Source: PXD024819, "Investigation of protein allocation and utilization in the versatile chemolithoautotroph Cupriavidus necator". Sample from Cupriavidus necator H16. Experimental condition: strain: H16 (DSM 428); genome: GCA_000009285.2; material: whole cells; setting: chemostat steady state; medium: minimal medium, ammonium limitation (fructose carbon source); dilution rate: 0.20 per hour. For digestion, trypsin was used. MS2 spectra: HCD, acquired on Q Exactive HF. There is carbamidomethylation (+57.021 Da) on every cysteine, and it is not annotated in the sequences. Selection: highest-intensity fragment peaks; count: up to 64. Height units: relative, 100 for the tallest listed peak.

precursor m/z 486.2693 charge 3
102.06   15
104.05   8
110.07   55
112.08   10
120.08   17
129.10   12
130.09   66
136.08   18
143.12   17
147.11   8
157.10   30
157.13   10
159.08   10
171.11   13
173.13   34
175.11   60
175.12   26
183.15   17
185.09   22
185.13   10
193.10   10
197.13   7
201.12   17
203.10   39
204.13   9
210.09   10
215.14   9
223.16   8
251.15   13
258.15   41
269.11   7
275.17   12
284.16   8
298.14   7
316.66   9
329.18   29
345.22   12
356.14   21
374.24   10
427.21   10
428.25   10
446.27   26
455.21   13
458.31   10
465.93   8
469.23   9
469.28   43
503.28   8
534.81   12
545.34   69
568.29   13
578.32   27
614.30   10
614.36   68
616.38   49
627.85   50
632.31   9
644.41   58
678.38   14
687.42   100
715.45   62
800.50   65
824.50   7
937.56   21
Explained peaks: y7 = 687.42 | y8 = 800.50 | a2 = 175.11 | immonium H = 110.07 | y12^2+ = 627.85 | y6 = 616.38 | y9^2+ = 469.28 | b2 = 203.10 | int TV-CO = 173.13 | int GTLG = 329.18 | y11^2+ = 578.32 | y1 = 175.12 | b2-H2O = 185.09 | y9 = 937.56 | int SMH = 356.14 | int LG-CO = 143.12 | int TV = 201.12 | y13^2+ = 678.38 | int HL = 251.15 | int LG = 171.11 | int VSMH = 455.21 | y10^2+ = 534.81 | y3 = 345.22 | y4 = 458.31 | int LA = 185.13 | int LA-CO = 157.13 | int GT = 159.08 | int TL = 215.14 | int SMHL = 469.23 | int HL-CO = 223.16 | b3-H2O = 284.16 | immonium M = 104.05 | int MH = 269.11 | int TL-H2O = 197.13
Suggested sequence: TTVSMHLAGTLGLR
Conf.: confident
Mods: none
Formula: C62H109N19O19S
Matched intensity: 56%
Bond coverage: 11 of 13
Protein: Chromosome partition protein ParA (parA3, Q0K5B5)
Location: 18-31
Order not shown by the fragments: G9-T10, G12-L13